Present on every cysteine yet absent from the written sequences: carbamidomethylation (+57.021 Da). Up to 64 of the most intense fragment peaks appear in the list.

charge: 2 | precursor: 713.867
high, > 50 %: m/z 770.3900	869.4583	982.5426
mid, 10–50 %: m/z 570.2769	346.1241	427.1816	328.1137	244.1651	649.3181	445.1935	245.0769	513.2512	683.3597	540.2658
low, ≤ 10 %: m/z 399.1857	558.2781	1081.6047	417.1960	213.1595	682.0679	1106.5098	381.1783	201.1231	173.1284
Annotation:
mz,ion
513.2512,y(4)
570.2769,y(5) +G
683.3597,y(6) +I
770.3900,y(7) +S
869.4583,y(8) +V
982.5426,y(9) +L
1081.6047,y(10) +V
245.0769,b(2) +ED
346.1241,b(3) +T
445.1935,b(4) +V
558.2781,b(5) +L
328.1137,b(3)-H2O
427.1816,b(4)-H2O
540.2658,b(5)-H2O
417.1960,a(4)
173.1284,internal TV-CO
201.1231,internal TV
213.1595,internal VL
Plausible peptides:
* EDTVLVSIGHSNR, probability 99%
Mods: none; Molecular formula: C59H99N19O22; Calculated monoisotopic mass: 1425.7212 Da; Matched intensity: 87%; Protein match: cysteine desulfurase (nifS2, O66947); Position in protein: 147-159; Observed mass: 1425.719 Da; Order not fixed by the main ion series: E1-D2, H10-R13

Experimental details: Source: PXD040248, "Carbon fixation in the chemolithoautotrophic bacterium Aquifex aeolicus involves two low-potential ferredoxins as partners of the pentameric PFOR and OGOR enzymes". This one is from Aquifex aeolicus. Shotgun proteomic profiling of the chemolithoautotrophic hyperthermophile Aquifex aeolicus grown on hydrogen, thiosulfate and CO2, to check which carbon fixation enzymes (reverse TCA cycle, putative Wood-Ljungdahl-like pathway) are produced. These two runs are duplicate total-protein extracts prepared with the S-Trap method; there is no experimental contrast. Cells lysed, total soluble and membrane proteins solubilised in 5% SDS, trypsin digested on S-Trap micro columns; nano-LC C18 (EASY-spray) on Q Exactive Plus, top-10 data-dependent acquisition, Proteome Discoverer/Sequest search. Recorded for this sample: strain: VF5; material: cells; medium: SME mineral medium with thiosulfate under H2/CO2; time: late exponential phase; extract: total protein extract (5% SDS), S-Trap digestion. Protease used: trypsin. Ions fragmented via HCD.